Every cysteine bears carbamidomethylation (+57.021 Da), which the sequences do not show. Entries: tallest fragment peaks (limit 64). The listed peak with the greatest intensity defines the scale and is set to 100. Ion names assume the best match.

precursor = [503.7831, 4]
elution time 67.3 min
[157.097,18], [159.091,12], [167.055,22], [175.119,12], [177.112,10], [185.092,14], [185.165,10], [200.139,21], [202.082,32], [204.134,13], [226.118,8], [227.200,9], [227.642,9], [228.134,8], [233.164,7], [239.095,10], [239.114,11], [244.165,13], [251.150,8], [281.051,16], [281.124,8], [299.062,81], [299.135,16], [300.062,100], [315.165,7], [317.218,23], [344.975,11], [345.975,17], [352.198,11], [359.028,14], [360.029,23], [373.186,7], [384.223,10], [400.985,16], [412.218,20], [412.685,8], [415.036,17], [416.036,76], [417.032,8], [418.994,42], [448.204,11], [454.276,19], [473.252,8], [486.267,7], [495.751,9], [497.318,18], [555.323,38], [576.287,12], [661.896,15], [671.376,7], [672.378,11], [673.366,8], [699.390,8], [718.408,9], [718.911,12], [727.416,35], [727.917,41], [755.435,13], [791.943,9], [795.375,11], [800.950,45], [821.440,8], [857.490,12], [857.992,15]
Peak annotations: 204.134: y2, 317.218: y3, 454.276: y4, 227.642: y4++, 555.323: y5, 755.435: y7, 661.896: y12++, 727.416: y13++, 800.950: y14++, 857.490: y15++, 185.092: b2, 299.135: b3, 412.218: b4, 473.252: b8++, 718.408: y13-H2O++, 718.911: y13-NH3++, 791.943: y14-H2O++, 281.124: b3-H2O, 157.097: a2, 384.223: a4, 671.376: precursor+++, 315.165: internal SNL, 352.198: internal LTH, 727.917: y13++ isotope, 857.992: y15++ isotope
Potential peptides:
* PSNLFMVRIAQSLTHLGK [near certain, 99%]
Mods: none
Elemental formula: C90H150N26O24S
Theoretical neutral mass: 2011.1037 Da
Precursor error: -0.2 ppm
Bonds covered: 11 of 17
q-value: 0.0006
From protein: 26S proteasome non-ATPase regulatory subunit 2 (Rpn1, Q9VW54)
Species: Drosophila melanogaster
Observed mass: 2011.103 Da

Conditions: Biological source: Drosophila melanogaster. Cleavage enzyme: trypsin. The mass spectrometer used was Orbitrap Eclipse, with HCD as the fragmentation method.